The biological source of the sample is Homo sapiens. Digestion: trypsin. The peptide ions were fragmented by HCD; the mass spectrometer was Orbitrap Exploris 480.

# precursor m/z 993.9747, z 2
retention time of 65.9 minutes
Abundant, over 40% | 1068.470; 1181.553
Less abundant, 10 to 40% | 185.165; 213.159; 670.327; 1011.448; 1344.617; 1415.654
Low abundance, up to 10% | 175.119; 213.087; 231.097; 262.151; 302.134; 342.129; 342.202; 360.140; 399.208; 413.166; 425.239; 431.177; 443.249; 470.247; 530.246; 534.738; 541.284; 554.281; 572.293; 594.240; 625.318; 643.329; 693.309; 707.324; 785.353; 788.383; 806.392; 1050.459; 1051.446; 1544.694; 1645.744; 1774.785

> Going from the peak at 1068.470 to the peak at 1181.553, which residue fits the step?
The distance between the peaks is 113.083, which fits the residue mass of leucine or isoleucine (L/I), 113.084.

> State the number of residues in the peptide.
Residues: 18.

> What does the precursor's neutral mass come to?
Computed: 1985.935 Da. Method: (m/z − 1.00728) × 2.

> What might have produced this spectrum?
{"IVETEAYLGPEDEAAHSR": 0.99}

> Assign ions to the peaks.
  175.119 y1
  185.165 a2
  213.087 internal ET-H2O
  213.159 b2
  231.097 internal ET
  262.151 y2
  302.134 internal TEA
  342.129 internal PED
  342.202 b3
  360.140 internal ETE
  399.208 y3
  425.239 b4-H2O
  431.177 internal ETEA
  443.249 b4
  470.247 y4
  534.738 y10 2+
  541.284 y5
  554.281 b5-H2O
  572.293 b5
  625.318 b6-H2O
  643.329 b6
  670.327 y6
  785.353 y7
  788.383 b7-H2O
  806.392 b7
  1011.448 y9
  1050.459 y10-H2O
  1051.446 y10-NH3
  1068.470 y10
  1181.553 y11
  1344.617 y12
  1415.654 y13
  1544.694 y14
  1645.744 y15
  1774.785 y16